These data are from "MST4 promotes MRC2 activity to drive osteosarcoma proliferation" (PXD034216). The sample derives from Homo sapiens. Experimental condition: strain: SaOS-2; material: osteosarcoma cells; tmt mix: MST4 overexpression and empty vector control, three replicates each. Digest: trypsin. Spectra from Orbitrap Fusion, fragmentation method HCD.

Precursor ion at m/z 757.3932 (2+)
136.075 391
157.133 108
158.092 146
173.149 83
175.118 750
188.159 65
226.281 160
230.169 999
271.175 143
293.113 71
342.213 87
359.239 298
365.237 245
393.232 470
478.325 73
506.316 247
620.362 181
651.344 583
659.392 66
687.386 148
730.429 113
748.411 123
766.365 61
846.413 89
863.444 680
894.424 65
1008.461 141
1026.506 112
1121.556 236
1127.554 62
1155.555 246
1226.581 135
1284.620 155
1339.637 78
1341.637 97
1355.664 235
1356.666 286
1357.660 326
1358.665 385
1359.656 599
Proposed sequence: (tmt)-YLNQDYEALR (prob. 0.99)
PTMs: a TMT 6/10/11-plex tag on the N-terminus | Molecular formula: C65[13C]4H105N16[15N]O21 | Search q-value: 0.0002 | Measured neutral mass: 1512.772 Da | Order not fixed by the main ion series: none
Peak identities:
* 175.118 = y1 +R
* 359.239 = y3 +AL
* 651.344 = y5 +YE
* 766.365 = y6 +D
* 894.424 = y7 +Q
* 1121.556 = y9 +LN
* 393.232 = b1 +(tmt)-Y
* 506.316 = b2 +L
* 620.362 = b3 +N
* 748.411 = b4 +Q
* 863.444 = b5 +D
* 1026.506 = b6 +Y
* 1155.555 = b7 +E
* 1226.581 = b8 +A
* 158.092 = y1-NH3
* 271.175 = y2-NH3
* 342.213 = y3-NH3
* 846.413 = b5-NH3
* 365.237 = a1
* 478.325 = a2
* 1127.554 = a7
* 293.113 = internal YE
* 136.075 = Imm-Y
* 230.169 = cleaved tag